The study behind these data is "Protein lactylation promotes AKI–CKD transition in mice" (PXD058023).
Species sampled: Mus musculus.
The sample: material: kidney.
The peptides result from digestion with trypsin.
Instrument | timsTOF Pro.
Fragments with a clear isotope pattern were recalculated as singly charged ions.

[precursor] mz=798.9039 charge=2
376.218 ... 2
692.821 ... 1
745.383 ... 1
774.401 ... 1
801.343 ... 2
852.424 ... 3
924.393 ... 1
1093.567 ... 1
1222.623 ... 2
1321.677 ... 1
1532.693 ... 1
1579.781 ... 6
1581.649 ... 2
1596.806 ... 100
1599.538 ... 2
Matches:
1. FQVEQIGENK[hydroxyisobutyryl]YR | doubtful, 35%
Measured neutral mass: 1595.793 Da
Annotation: 745.383 [b6] | 852.424 [y6] | 1093.567 [y8] | 1321.677 [y10] | 1596.806 [p]